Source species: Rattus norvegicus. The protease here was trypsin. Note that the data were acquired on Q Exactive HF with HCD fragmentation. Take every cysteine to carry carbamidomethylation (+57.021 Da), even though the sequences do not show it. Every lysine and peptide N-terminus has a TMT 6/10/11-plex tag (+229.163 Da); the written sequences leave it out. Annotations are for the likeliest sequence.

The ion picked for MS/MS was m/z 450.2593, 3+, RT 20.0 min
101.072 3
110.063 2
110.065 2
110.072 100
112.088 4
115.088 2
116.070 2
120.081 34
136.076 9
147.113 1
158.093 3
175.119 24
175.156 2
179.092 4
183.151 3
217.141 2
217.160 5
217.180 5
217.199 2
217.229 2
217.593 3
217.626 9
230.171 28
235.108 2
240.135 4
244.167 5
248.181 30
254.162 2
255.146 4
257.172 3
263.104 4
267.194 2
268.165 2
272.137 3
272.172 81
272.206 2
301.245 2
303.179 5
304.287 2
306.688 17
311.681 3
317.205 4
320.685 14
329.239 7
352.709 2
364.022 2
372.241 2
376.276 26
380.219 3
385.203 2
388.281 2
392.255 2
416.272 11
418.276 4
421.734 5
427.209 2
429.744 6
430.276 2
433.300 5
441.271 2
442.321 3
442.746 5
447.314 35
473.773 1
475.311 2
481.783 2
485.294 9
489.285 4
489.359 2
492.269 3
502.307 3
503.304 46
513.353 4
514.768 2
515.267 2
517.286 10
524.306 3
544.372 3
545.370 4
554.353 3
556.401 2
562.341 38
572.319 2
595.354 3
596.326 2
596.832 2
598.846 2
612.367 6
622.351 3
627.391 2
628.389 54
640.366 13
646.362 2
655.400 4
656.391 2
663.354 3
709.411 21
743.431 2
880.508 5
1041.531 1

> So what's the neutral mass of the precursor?
The calculation (m/z − 1.00728) × 3 returns 1347.756 Da.

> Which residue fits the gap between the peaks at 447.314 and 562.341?
The match is aspartate (D): gap 115.027, residue mass 115.027.

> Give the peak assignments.
376.276: y1 +K | 447.314: y2 +A | 562.341: y3 +D | 709.411: y4 +F | 317.205: b1 +S | 416.272: b2 +V | 503.304: b3 +S | 640.366: b4 +H | 320.685: b4^2+ | 485.294: b3-18 | 622.351: b4-18 | 311.681: b4-18^2+ | 388.281: a2 | 475.311: a3 | 612.367: a4 | 235.108: int FD-28 | 263.104: int FD | 110.072: Imm-H | 120.081: Imm-F | 230.171: whole tag

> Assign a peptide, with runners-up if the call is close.
1. SVSHFDAK (confidence 99%)